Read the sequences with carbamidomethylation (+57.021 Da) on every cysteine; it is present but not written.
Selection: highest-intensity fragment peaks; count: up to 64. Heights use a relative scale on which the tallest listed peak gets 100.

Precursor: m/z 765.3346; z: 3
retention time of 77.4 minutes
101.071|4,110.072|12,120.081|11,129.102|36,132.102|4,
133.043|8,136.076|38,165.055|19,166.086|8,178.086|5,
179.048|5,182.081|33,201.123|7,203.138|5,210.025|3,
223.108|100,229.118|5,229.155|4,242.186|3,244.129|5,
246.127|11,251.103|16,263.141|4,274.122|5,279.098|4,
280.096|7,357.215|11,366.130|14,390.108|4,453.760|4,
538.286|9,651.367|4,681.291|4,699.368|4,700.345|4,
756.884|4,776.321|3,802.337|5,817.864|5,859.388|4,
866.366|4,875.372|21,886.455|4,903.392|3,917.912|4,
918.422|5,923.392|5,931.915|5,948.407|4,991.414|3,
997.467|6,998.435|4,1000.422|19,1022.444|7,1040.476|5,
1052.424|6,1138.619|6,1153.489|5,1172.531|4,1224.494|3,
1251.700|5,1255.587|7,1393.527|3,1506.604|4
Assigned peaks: 182.08 y_1 +Y, 538.29 y_4 +KDI, 651.37 y_5 +I, 1040.48 y_8 +CND, 1022.44 y_17++, 251.10 b_2 +SY, 366.13 b_3 +D, 776.32 b_7, 923.39 b_8 +F, 1052.42 b_9 +E, 1153.49 b_10 +T, 1000.42 b_17++, 991.41 b_17-H2O++, 223.11 a_2, 201.12 DI-CO internal, 229.12 DI internal, 242.19 IK internal, 244.13 KD internal, 279.10 YD internal, 357.22 DIK internal, 390.11 CND internal, 110.07 imm H, 120.08 imm F, 133.04 imm C(cam), 136.08 imm Y
Suggested sequence: SYDATTHFETTCNDIKDIY
Confidence in the match: 0.99
Lower-ranked matches: none found
Elemental formula: C99H144N24O37S; Calculated mass: 2292.9845 Da; Bonds covered: 11 of 18; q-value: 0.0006; Protein: Rab GDP dissociation inhibitor alpha (GDI1, P31150); Position in protein: 403-421; Organism: Homo sapiens; Specificity: one end was not made by the enzyme

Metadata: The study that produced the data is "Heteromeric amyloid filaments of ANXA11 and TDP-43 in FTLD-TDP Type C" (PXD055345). Source species: Homo sapiens. The sample: material: prefrontal cortex, sarkosyl-insoluble filament extract; clinical group: FTLD-TDP type C; extract: sarkosyl-insoluble, chymotrypsin digest; fraction: 3. Proteins were cut into peptides with chymotrypsin. Spectra were recorded on Q Exactive Plus using HCD fragmentation.